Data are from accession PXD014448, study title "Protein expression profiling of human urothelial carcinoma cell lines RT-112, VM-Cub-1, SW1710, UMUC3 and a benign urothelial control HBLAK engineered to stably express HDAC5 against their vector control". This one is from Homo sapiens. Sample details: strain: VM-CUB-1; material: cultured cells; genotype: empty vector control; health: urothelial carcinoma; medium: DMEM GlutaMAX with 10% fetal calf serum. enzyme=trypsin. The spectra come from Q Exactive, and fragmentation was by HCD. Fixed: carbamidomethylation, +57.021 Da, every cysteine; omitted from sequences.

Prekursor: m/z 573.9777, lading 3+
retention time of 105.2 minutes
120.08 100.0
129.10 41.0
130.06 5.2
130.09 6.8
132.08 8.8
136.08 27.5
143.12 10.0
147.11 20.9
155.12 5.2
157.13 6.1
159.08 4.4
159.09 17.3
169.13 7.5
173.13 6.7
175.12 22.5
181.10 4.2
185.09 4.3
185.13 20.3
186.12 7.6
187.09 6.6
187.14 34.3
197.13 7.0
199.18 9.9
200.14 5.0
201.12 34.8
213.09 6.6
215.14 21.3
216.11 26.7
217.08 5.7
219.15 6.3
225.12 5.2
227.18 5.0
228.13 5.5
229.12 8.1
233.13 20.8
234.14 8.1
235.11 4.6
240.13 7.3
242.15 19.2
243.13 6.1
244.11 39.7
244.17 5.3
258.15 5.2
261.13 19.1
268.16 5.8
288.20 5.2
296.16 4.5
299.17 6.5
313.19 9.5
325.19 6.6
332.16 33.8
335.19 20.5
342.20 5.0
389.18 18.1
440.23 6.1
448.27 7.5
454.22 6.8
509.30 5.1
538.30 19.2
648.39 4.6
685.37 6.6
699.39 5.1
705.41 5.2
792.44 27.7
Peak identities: 129.10: y1-H2O; 130.09: y1-NH3; 147.11: y1; 159.09: y3-H2O++; 216.11: a2; 234.14: y2; 240.13: int(ISG-H2O); 244.11: b2; 258.15: int(ISG); 335.19: y3; 440.23: b4-H2O; 448.27: y4; 648.39: y6; 705.41: y7; 792.44: y8
Match: GWITIDEISGSIITSK [99%]
PTMs: none
Molecular formula: C77H126N18O26
Monoisotopic mass: 1718.9091 Da
Bonds covered: 8 of 15
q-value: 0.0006
Protein: Desmocollin-3 (DSC3, Q14574)
Species: Homo sapiens